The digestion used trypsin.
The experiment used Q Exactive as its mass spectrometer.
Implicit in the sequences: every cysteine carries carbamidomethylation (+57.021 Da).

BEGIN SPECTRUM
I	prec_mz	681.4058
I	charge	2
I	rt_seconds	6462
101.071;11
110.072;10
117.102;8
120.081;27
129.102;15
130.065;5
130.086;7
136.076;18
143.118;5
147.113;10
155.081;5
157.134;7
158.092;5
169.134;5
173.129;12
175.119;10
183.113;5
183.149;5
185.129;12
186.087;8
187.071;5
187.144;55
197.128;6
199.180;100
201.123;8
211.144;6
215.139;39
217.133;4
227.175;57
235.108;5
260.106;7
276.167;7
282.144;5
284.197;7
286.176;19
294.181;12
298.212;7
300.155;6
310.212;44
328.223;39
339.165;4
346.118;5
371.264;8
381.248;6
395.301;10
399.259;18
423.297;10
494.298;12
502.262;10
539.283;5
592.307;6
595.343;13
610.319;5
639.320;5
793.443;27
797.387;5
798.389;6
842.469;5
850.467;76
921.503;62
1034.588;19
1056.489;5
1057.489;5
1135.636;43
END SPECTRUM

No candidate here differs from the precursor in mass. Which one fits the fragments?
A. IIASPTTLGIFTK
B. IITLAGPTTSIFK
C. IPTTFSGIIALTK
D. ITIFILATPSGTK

B, which is IITLAGPTTSIFK. A count of matched b and y ions gives 4 for A, 11 for B, 2 for C and 4 for D.

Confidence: very strong, 99%
Peak assignments: 147.11 (y1 +K) | 294.18 (y2 +F) | 494.30 (y4 +SI) | 595.34 (y5 +T) | 793.44 (y7 +PT) | 850.47 (y8 +G) | 921.50 (y9 +A) | 1034.59 (y10 +L) | 1135.64 (y11 +T) | 227.18 (b2 +II) | 328.22 (b3 +T) | 129.10 (y1-H2O) | 130.09 (y1-NH3) | 310.21 (b3-H2O) | 423.30 (b4-H2O) | 199.18 (a2) | 155.08 (internal GP) | 157.13 (internal LA-CO) | 173.13 (internal SI-CO) | 183.11 (internal SI-H2O) | 185.13 (internal LA) | 187.14 (internal IT-CO) | 197.13 (internal IT-H2O) | 201.12 (internal SI) | 215.14 (internal IT) | 282.14 (internal PTT-H2O) | 286.18 (internal TLA) | 300.16 (internal PTT) | 399.26 (internal ITLA) | 120.08 (imm(F))